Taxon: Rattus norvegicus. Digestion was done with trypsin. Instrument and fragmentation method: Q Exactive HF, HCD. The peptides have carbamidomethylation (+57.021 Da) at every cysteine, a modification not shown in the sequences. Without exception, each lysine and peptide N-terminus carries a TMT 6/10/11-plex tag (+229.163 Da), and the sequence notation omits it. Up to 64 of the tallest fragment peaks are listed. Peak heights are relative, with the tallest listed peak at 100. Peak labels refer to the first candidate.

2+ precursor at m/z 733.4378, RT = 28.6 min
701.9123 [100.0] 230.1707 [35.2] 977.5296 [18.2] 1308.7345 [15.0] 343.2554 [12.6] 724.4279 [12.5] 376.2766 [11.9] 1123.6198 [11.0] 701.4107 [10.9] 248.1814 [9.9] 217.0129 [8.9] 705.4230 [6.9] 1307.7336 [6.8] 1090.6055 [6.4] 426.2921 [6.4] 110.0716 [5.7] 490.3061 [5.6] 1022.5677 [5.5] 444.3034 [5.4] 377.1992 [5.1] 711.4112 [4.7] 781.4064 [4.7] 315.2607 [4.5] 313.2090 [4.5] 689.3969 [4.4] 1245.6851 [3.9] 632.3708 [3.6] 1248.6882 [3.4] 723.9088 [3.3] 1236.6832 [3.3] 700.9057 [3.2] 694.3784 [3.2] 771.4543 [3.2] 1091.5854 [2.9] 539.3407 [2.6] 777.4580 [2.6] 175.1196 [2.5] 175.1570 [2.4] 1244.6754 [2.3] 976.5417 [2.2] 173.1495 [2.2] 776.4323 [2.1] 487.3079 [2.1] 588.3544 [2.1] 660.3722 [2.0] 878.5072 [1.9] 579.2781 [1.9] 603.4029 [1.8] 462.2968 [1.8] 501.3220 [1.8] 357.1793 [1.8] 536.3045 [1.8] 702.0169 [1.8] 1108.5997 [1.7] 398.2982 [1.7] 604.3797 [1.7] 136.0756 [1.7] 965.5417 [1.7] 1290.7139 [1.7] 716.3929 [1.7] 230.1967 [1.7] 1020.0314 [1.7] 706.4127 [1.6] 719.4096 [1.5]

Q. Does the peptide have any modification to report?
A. No.

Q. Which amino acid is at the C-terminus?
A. That is lysine (K).

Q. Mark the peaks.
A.
m/z 230.1707: cleaved tag
m/z 315.2607: a1
m/z 343.2554: b1
m/z 376.2766: y1
m/z 426.2921: b2-H2O
m/z 444.3034: b2
m/z 501.3220: b3
m/z 588.3544: b4
m/z 603.4029: y3
m/z 689.3969: b5
m/z 724.4279: p-H2O(2+)
m/z 776.4323: b6
m/z 777.4580: y5
m/z 878.5072: y6
m/z 965.5417: y7
m/z 976.5417: b8
m/z 1022.5677: y8
m/z 1090.6055: b9
m/z 1123.6198: y9

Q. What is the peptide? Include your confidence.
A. LTGSTSSLNK [near certain]

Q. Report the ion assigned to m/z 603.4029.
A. Peak at m/z 603.4029, assigned y3: the last 3 residues (LNK), charge 1+.

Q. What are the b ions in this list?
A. b1, b2, b3, b4, b5, b6, b8 and b9.

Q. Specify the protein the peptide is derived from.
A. Exocyst complex component 1 (Exoc1, A0A8I5ZLJ5), residues 492 to 501 (other genes whose proteins hold it: 1).

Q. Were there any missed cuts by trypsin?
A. No site was missed.